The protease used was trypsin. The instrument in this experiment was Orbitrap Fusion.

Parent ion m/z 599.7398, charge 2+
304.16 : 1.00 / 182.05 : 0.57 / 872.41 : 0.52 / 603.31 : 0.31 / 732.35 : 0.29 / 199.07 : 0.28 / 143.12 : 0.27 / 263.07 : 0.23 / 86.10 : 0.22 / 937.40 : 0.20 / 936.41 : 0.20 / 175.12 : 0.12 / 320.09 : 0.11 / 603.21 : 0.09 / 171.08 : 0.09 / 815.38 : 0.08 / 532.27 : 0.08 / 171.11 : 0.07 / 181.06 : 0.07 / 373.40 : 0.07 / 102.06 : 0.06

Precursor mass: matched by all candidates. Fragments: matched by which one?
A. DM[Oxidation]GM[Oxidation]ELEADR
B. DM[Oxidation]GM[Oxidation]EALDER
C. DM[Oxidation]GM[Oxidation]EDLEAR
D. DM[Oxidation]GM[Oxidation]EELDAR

The answer is B, DM[Oxidation]GM[Oxidation]EALDER.

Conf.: 0.99
Interpreted peaks: 175.12 -> y1, 304.16 -> y2, 532.27 -> y4, 603.31 -> y5, 732.35 -> y6, 936.41 -> y8, 263.07 -> b2, 320.09 -> b3, 199.07 -> b2-CH4SO, 603.21 -> b6-CH4SO, 86.10 -> immonium L/I, 102.06 -> immonium E, 937.40 -> y8 M+1